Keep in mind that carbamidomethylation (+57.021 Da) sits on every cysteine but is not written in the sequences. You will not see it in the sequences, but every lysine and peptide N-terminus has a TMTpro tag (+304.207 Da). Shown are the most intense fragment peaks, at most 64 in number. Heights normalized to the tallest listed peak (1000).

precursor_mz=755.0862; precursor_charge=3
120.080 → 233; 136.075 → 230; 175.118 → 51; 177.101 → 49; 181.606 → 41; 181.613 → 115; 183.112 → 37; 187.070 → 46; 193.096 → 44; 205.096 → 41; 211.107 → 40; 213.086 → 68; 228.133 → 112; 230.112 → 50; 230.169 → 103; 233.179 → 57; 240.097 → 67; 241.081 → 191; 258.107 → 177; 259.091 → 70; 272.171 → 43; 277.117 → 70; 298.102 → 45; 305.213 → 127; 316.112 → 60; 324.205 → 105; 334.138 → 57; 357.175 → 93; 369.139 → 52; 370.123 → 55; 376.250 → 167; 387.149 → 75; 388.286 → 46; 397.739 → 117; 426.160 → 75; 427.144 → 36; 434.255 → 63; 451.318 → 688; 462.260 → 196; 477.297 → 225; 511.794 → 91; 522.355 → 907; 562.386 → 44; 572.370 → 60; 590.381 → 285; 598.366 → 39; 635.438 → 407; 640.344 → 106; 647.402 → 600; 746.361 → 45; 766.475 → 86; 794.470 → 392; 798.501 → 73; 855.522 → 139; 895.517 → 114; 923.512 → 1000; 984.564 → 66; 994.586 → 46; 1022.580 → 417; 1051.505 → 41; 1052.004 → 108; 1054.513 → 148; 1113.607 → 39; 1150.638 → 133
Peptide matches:
#1 ATIGFEVQEEGYLAK [99%]
Modified residues: only the fixed ones | Molecular formula: C91[13C]14H165N19[15N]4O31 | Theoretical neutral mass: 2262.2393 Da | Intensity explained: 81% | Cleavages seen: 14 of 14 | Protein match: Dihydrolipoyllysine-residue acetyltransferase component of pyruvate dehydrogenase complex, mitochondrial (DLAT, P10515) | Protein positions: 260-274 | Measured neutral mass: 2262.237 Da | Residues whose order the peaks leave open: none
Fragment assignments: 451.318 = y1, 522.355 = y2, 635.438 = y3, 798.501 = y4, 855.522 = y5, 984.564 = y6, 1113.607 = y7, 376.250 = b1, 477.297 = b2, 590.381 = b3, 647.402 = b4, 794.470 = b5, 923.512 = b6, 1022.580 = b7, 1150.638 = b8, 572.370 = b3-H2O, 562.386 = a3, 766.475 = a5, 895.517 = a6, 994.586 = a7, 177.101 = int(GF-CO), 187.070 = int(EG), 205.096 = int(GF), 228.133 = int(VQ), 230.112 = int(QE-CO), 240.097 = int(QE-H2O), 241.081 = int(EE-H2O), 258.107 = int(QE), 259.091 = int(EE), 277.117 = int(FE), 298.102 = int(EEG-H2O), 316.112 = int(EEG), 334.138 = int(GFE), 357.175 = int(EVQ), 369.139 = int(QEE-H2O), 387.149 = int(QEE), 120.080 = immonium F, 136.075 = immonium Y, 305.213 = cleaved tag

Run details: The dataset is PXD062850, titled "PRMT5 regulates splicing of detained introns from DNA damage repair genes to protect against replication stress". Material from Homo sapiens was analysed. Experimental condition: material: Merkel cell carcinoma cells. The peptides come from proteins digested with trypsin. The peptide ions were fragmented by HCD; the mass spectrometer was Orbitrap Eclipse.